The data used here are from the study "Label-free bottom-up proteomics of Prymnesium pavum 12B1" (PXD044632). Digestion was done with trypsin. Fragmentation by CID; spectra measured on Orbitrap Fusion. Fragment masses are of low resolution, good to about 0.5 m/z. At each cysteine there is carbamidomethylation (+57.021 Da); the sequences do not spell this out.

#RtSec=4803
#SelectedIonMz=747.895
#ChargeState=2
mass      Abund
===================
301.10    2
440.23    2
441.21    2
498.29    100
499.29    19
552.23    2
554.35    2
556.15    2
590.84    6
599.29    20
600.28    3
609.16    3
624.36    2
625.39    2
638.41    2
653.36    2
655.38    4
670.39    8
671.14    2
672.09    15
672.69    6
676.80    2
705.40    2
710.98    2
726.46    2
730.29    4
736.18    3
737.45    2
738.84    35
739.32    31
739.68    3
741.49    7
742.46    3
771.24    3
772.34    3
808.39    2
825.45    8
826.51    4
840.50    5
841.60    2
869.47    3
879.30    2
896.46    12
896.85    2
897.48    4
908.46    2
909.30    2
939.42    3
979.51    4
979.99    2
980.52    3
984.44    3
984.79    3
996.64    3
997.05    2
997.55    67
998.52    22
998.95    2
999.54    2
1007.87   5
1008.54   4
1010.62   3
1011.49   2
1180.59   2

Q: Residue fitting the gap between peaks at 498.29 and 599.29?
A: A gap of 101.00 fits threonine (T), residue mass 101.05.

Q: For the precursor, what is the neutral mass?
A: Applying (m/z − 1.00728) × 2 yields 1493.775 Da.

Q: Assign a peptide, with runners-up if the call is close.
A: NDALAAVVAATPPER
Assignment confidence: confident, 99%
Could also be: none

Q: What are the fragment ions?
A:
b3: 301.10
y4: 498.29
y4 13C: 499.29
y5: 599.29
y5 13C: 600.28
b7-NH3: 638.41
y6-NH3: 653.36
b7: 655.38
y6: 670.39
a8: 726.46
b8-NH3: 737.45
parent-H2O++: 738.84
y7: 741.49
y7 13C: 742.46
b9-NH3: 808.39
b9: 825.45
b9 13C: 826.51
y8: 840.50
y8 13C: 841.60
b10: 896.46
b11-H2O: 979.51
b11: 997.55
b11 13C: 998.52
y10: 1010.62
y10 13C: 1011.49

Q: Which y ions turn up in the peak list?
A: y4, y5, y6, y7, y8 and y10.